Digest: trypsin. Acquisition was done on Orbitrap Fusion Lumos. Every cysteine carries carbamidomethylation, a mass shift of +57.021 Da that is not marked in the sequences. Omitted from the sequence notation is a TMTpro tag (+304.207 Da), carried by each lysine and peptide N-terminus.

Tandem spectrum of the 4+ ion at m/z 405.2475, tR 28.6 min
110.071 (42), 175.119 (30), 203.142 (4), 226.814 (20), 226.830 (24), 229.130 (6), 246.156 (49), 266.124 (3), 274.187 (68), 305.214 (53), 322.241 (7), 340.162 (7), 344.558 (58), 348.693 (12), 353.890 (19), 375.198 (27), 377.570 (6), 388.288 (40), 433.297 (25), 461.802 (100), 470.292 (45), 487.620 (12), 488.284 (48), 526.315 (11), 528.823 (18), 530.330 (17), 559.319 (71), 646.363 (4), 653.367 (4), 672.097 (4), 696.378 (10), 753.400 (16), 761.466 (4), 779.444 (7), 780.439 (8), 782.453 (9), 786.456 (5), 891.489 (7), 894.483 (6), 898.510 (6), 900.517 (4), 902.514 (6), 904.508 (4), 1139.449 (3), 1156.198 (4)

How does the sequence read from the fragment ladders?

Precursor m/z = 405.2475, charge = 4+, neutral mass = 1616.961 Da.

y ladder (C-terminus first), start = water + proton (19.018):
y1 175.119: +156.101 = R
y2 246.156: +71.037 = A
y3 375.198: +129.042 = E
y4 488.284: +113.086 = L/I
y5 559.319: +71.035 = A
y6 696.378: +137.059 = H
y7 753.400: +57.022 = G
Between the last y ion and the whole peptide (MH+): 864.57 = possibly K(+304.21) + Q, after taking off the terminal +304.21 (order not shown)

Together the steps give [gap 864.57]GHALEAR, with each open stretch written as its mass. Read L as L or I.

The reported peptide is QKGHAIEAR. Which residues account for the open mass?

Gap 864.57 -> (+304.21)-QK(+304.21) (864.568)
Calculated mass 1616.961 Da; observed 1616.961 Da.

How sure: 0.99
Ion assignments: 461.802 b3(2+) | 559.319 y5 | 305.214 cleaved tag | 246.156 y2 | 488.284 y4 | 110.071 H immonium | 175.119 y1 | 375.198 y3 | 353.890 b4(3+) | 530.330 b4(2+) | 753.400 y7 | 348.693 y6(2+) | 696.378 y6 | 377.570 b5(3+) | 229.130 y2-NH3 | 266.124 int. GHA